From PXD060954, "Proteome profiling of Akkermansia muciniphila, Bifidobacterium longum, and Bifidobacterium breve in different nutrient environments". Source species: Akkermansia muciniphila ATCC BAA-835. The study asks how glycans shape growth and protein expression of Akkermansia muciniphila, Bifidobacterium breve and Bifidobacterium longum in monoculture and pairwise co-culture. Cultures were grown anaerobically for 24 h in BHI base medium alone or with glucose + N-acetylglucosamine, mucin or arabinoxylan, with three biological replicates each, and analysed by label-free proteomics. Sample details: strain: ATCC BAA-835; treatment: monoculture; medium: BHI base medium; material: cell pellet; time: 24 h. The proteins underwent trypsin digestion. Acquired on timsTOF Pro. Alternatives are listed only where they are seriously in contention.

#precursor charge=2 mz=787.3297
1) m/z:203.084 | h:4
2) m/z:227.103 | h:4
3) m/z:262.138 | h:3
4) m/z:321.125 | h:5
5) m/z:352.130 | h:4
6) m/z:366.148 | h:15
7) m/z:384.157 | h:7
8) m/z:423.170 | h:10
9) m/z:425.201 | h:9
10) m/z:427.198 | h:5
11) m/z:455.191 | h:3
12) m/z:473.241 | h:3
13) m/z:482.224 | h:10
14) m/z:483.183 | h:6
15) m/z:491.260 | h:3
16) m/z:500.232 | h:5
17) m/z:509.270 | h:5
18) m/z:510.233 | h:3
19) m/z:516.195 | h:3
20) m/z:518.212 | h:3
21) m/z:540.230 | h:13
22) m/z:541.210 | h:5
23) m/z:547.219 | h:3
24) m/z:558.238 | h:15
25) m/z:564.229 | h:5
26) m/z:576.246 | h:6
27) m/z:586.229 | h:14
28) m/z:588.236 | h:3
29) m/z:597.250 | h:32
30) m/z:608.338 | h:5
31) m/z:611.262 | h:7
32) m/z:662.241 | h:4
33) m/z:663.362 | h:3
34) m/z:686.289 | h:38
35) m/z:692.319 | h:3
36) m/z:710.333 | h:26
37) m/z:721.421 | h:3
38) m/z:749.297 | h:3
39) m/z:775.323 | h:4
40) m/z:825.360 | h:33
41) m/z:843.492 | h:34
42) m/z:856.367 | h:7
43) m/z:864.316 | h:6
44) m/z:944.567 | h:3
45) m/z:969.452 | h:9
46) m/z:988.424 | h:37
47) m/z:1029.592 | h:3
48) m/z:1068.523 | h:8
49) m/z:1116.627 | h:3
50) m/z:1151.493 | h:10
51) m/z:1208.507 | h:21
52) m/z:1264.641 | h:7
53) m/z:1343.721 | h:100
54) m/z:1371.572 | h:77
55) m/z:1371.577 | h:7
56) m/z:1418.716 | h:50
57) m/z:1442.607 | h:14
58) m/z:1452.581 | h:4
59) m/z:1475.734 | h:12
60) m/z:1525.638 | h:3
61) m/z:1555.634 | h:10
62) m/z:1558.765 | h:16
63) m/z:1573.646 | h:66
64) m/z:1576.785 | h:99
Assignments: y11 at 1371.572, precursor at 1573.646, y11^2 at 686.289, y8 at 988.424, y7 at 825.360, y5 at 597.250, y6 at 710.333, y10 at 1208.507, b3 at 366.148, a5 at 558.238, b5 at 586.229, y12 at 1442.607, y4 at 540.230, y9 at 1151.493, b4 at 423.170, y3 at 425.201, int. YGY at 384.157, y9^2 at 576.246, b7 at 864.316, b2 at 203.084, int. AYGY at 455.191, b6 at 749.297, int. YGYY at 547.219, y2 at 262.138, y6-18 at 692.319
Sequence: MAYGYYDLGDYDK
ID confidence: firm, 99%
Modified residues: none
Chemical formula: C72H96N14O24S
Precursor error: +0.4 ppm
Cleavages seen: 11 of 12
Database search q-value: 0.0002
Peptide ends: one end was not made by the enzyme